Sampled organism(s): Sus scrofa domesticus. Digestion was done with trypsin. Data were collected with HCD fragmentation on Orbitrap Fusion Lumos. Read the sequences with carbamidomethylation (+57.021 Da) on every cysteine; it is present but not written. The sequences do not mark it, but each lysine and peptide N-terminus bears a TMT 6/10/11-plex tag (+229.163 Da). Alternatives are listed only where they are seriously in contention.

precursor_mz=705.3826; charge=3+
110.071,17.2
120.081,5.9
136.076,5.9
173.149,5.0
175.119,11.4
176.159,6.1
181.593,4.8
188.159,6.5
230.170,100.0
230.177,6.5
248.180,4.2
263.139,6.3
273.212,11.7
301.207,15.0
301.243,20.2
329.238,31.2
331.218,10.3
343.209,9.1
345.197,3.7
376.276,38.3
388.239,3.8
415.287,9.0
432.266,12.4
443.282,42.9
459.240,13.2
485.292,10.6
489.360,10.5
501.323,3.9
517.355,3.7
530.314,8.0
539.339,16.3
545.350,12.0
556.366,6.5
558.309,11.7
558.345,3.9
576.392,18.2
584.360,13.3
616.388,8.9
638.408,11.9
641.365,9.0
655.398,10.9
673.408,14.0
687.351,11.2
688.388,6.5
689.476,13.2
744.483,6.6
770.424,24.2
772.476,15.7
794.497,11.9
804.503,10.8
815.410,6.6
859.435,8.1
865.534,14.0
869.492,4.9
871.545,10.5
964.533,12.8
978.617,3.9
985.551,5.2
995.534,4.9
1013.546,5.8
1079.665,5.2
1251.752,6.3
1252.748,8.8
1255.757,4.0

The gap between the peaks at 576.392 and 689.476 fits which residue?
The match is leucine or isoleucine (L/I): gap 113.084, residue mass 113.084.

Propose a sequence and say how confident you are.
APSVAN[+0.9840]VGSHCDLSLK (firm, 99%)

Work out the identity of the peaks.
y1	376.276
y2	489.360
y3	576.392
y4	689.476
y5	804.503
y6	964.533
b1	301.207
b3	485.292
b4	584.360
b5	655.398
b6	770.424
b7	869.492
b9	1013.546
b9-H2O	995.534
a1	273.212
a4	556.366
a9	985.551
immonium H	110.071
tag ion	230.170

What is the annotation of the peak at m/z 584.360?
The peak at m/z 584.360 comes from b4, that is, the first 4 residues (APSV), charge 1+.